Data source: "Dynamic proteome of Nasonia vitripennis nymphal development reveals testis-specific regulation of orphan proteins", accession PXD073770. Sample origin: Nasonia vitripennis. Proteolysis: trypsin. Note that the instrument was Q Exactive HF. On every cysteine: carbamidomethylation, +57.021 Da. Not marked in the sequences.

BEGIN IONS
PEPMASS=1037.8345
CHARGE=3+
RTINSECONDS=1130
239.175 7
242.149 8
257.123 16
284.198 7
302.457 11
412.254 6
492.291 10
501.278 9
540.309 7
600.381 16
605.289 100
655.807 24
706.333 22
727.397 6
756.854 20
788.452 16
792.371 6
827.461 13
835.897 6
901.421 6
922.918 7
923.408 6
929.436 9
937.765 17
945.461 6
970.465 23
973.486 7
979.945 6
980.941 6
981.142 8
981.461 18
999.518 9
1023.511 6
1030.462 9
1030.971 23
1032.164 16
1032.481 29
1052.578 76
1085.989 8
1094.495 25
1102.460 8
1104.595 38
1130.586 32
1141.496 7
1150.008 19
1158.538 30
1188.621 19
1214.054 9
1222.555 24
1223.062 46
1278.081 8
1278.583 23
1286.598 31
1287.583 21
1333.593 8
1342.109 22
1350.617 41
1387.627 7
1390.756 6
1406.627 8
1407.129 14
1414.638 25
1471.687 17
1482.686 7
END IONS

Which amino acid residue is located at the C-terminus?
It is arginine (R).

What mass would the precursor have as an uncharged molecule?
The value is 3110.482 Da, the product of (m/z − 1.00728) and 3.

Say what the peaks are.
| m/z | ion |
|---|---|
| 242.15 | int. LQ |
| 257.12 | int. QQ |
| 284.20 | b3 |
| 412.25 | b4 |
| 540.31 | b5 |
| 605.29 | y11++ |
| 655.81 | y12++ |
| 706.33 | y13++ |
| 756.85 | y14++ |
| 792.37 | y15++ |
| 835.90 | y16++ |
| 922.92 | y18++ |
| 979.95 | y19++ |
| 981.46 | y9-NH3 |
| 1030.46 | y20++ |
| 1032.16 | precursor-NH3+++ |
| 1085.99 | y21-NH3++ |
| 1094.50 | y21++ |
| 1150.01 | y22-NH3++ |
| 1158.54 | y22++ |
| 1214.05 | y23-NH3++ |
| 1222.56 | y23++ |
| 1223.06 | y23++ isotope |
| 1278.08 | y24-NH3++ |
| 1278.58 | y24-NH3++ isotope |
| 1286.60 | y24++ |
| 1342.11 | y25-NH3++ |
| 1350.62 | y25++ |
| 1414.64 | y26++ |

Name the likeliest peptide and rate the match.
VALQQQQQQTNSSSATTTPNSGEHEAGRR (0.99)

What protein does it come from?
Calcium-transporting ATPase (A0A7M7QSD3), residues 1157 to 1185 (not unique: other genes encoding it, 1).